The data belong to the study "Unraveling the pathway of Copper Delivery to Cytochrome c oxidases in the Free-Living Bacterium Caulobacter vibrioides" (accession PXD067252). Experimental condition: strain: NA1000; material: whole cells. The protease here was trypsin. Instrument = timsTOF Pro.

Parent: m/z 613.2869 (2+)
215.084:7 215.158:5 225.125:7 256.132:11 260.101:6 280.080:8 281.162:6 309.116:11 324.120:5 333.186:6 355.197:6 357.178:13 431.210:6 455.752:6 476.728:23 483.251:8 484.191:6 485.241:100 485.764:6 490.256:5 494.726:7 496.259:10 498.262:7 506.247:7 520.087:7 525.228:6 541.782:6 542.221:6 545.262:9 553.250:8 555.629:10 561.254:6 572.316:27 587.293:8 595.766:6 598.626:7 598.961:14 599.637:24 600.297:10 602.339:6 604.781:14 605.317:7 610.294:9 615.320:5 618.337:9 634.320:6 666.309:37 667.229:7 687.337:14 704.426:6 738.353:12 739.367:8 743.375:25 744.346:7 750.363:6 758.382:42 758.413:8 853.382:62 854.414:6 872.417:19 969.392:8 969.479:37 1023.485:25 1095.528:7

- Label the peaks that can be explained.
  333.186 (y3+), 610.294 (y5+), 738.353 (y7+), 853.382 (y8+), 1023.485 (y10+)

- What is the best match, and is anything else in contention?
  MAGLDAGNYTGR (near certain)

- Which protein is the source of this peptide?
  M23 family peptidoglycan-specific endopeptidase LdpA (ldpA, A0A0H3C7T9), residues 185 to 196.

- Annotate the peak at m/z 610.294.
  m/z 610.294: y5+, the last 5 residues (NYTGR), charge 1+.

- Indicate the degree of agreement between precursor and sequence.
  We calculate m/z 613.2851, so the error is +2.9 ppm.

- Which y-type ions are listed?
  y3, y5, y7, y8 and y10.